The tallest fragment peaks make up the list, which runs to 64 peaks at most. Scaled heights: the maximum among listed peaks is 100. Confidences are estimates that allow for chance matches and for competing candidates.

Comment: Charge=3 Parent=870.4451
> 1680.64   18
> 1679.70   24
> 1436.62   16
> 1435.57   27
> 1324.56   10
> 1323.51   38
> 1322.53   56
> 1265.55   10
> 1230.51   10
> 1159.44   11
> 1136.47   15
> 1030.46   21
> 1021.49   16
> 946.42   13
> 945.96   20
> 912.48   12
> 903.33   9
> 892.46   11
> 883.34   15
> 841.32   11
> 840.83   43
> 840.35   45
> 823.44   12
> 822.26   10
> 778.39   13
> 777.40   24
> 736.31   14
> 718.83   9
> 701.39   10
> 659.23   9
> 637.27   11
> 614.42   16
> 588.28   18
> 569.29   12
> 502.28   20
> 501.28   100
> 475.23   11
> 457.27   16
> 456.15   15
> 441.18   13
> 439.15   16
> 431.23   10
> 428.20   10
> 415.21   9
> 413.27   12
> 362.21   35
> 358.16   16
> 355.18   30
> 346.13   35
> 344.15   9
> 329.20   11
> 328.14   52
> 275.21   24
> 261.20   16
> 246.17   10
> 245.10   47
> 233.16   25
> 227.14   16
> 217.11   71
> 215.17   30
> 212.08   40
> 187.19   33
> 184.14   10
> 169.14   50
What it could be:
1. LMTIFLPNPFLGEDEDYLPEKK | 99%
Molecular formula: C122H185N25O36S
Theoretical neutral mass: 2608.3135 Da
Precursor error: -0.0 ppm
Matched intensity: 56%
Bonds covered: 14 of 21
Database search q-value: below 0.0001
Source protein: Putative iron-sulfur cluster-binding protein (Tery_0844, Q117S0)
Location: 145-166
Species: Trichodesmium erythraeum
Precursor neutral mass: 2608.313 Da
Assignments:
m/z 217.11: a2
m/z 227.14: b2-H2O
m/z 245.10: b2
m/z 275.21: y2
m/z 328.14: b3-H2O
m/z 346.13: b3
m/z 431.23: a4
m/z 441.18: b4-H2O
m/z 501.28: y4
m/z 502.28: y4 13C
m/z 588.28: b5-H2O
m/z 614.42: y5
m/z 701.39: b6-H2O
m/z 718.83: y12++
m/z 777.40: y6
m/z 778.39: y6 13C
m/z 840.35: y14++
m/z 892.46: y7
m/z 912.48: b8-H2O
m/z 945.96: y16++
m/z 1021.49: y8
m/z 1136.47: y9
m/z 1265.55: y10
m/z 1322.53: y11
m/z 1323.51: y11 13C
m/z 1435.57: y12
m/z 1436.62: y12 13C
m/z 1679.70: y14
m/z 1680.64: y14 13C

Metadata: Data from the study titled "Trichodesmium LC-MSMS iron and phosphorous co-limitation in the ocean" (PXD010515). Species sampled: Trichodesmium erythraeum IMS101. Recorded for this sample: strain: IMS101. The proteins underwent trypsin digestion. The instrument in this experiment was Orbitrap Fusion. MS2 resolution: low (0.5 m/z tolerance).